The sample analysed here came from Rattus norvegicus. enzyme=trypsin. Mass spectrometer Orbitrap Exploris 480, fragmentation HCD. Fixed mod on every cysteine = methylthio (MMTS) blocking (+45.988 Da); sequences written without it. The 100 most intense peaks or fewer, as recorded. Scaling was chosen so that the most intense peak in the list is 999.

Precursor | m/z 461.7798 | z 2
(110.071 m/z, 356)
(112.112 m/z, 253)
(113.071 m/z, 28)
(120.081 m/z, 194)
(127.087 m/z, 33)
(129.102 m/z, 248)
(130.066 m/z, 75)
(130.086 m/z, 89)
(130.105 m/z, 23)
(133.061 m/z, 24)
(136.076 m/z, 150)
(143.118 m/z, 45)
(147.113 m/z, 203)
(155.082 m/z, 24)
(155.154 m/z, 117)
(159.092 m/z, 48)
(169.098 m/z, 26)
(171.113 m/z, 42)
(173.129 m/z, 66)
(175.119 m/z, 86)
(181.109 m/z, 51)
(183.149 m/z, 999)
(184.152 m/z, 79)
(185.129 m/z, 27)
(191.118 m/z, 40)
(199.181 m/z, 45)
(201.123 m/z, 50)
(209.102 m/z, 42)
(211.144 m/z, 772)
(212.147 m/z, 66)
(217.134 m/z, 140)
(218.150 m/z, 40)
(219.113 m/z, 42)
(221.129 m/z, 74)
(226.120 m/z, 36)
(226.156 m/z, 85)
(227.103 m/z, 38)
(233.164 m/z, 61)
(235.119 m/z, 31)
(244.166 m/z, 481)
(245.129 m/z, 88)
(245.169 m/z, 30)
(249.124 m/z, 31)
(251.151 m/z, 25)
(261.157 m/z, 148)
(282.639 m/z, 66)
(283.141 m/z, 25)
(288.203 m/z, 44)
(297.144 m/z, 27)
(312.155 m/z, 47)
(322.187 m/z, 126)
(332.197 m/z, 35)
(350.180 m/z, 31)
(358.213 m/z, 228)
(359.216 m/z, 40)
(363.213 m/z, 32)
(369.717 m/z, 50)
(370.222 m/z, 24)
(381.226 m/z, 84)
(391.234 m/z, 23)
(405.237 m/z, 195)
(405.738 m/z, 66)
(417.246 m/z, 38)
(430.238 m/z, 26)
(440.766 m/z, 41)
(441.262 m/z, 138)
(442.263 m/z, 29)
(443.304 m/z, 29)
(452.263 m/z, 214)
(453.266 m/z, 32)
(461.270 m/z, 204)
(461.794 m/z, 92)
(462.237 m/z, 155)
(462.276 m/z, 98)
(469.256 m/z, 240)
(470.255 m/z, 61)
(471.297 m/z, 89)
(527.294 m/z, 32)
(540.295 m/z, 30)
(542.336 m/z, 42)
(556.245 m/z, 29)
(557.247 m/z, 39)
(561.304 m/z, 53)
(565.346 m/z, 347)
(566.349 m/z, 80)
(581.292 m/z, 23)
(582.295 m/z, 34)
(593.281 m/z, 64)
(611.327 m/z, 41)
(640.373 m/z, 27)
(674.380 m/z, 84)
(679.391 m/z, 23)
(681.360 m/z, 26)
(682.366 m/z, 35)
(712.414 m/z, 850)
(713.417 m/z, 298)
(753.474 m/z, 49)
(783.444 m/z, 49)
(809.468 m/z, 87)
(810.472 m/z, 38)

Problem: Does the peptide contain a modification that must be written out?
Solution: No.

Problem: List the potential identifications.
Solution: LAFIPHPK
Certainty: 0.99
Other candidates: nothing close

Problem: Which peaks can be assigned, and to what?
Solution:
| m/z | ion |
|---|---|
| 147.113 | y1 |
| 244.166 | y2 |
| 381.226 | y3 |
| 369.717 | y6 2+ |
| 809.468 | y7 |
| 405.237 | y7 2+ |
| 185.129 | b2 |
| 332.197 | b3 |
| 542.336 | b5 |
| 679.391 | b6 |
| 129.102 | y1-H2O |
| 130.086 | y1-NH3 |
| 226.156 | y2-H2O |
| 363.213 | y3-H2O |
| 110.071 | immonium H |
| 120.081 | immonium F |
| 130.105 | y1-H2O 13C |
| 245.169 | y2 13C |
| 370.222 | y6 2+ 13C |
| 405.738 | y7 2+ 13C |
| 810.472 | y7 13C |